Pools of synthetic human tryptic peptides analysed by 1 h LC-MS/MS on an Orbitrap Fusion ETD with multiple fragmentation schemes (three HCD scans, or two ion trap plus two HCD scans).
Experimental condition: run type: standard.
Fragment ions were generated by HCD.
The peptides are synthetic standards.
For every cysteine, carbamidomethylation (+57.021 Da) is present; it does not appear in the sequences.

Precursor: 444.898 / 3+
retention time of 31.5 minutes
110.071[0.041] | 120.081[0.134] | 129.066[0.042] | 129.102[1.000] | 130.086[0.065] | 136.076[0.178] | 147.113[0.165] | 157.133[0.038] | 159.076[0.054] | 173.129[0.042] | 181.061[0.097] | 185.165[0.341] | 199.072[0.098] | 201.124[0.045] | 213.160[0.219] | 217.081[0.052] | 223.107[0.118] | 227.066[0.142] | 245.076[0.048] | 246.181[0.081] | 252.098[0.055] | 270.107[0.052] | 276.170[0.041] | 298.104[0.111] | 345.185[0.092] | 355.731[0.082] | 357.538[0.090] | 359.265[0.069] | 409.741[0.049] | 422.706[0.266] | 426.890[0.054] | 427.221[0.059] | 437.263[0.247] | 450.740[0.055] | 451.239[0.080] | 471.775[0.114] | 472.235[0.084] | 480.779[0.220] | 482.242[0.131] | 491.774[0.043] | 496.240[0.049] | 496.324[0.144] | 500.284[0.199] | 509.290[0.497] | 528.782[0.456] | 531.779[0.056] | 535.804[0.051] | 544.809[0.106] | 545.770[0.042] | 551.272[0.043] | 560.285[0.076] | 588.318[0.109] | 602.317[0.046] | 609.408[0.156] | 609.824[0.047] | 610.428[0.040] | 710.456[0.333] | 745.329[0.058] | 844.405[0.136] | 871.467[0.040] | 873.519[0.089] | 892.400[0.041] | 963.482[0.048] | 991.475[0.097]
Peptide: EDAGSYTLHIVK, firm, 99%
Modified residues: none
Calculated mass: 1331.6721 Da
Matched intensity: 61%
Neutral mass: 1331.672 Da
Ion assignments:
110.071[0.041] [imm(H)] | 120.081[0.134] [?] | 129.066[0.042] [int AG] | 129.102[1.000] [y1-H2O+] | 130.086[0.065] [y1-NH3+] | 136.076[0.178] [imm(Y)] | 147.113[0.165] [y1+] | 157.133[0.038] [?] | 159.076[0.054] [?] | 173.129[0.042] [?] | 181.061[0.097] [?] | 185.165[0.341] [int IV-CO] | 199.072[0.098] [?] | 201.124[0.045] [?] | 213.160[0.219] [int IV] | 217.081[0.052] [a2+] | 223.107[0.118] [?] | 227.066[0.142] [b2-H2O+] | 245.076[0.048] [b2+] | 246.181[0.081] [y2+] | 252.098[0.055] [?] | 270.107[0.052] [?] | 276.170[0.041] [?] | 298.104[0.111] [b3-H2O+] | 345.185[0.092] [?] | 355.731[0.082] [y6++] | 357.538[0.090] [?] | 359.265[0.069] [y3+] | 409.741[0.049] [?] | 422.706[0.266] [?] | 426.890[0.054] [?] | 427.221[0.059] [?] | 437.263[0.247] [y7++] | 450.740[0.055] [?] | 451.239[0.080] [?] | 471.775[0.114] [y8-H2O++] | 472.235[0.084] [?] | 480.779[0.220] [y8++] | 482.242[0.131] [?] | 491.774[0.043] [?] | 496.240[0.049] [?] | 496.324[0.144] [y4+] | 500.284[0.199] [y9-H2O++] | 509.290[0.497] [y9++] | 528.782[0.456] [?] | 531.779[0.056] [?] | 535.804[0.051] [y10-H2O++] | 544.809[0.106] [y10++] | 545.770[0.042] [?] | 551.272[0.043] [?] | 560.285[0.076] [?] | 588.318[0.109] [?] | 602.317[0.046] [y11++] | 609.408[0.156] [y5+] | 609.824[0.047] [?] | 610.428[0.040] [?] | 710.456[0.333] [y6+] | 745.329[0.058] [?] | 844.405[0.136] [?] | 871.467[0.040] [?] | 873.519[0.089] [y7+] | 892.400[0.041] [?] | 963.482[0.048] [?] | 991.475[0.097] [?]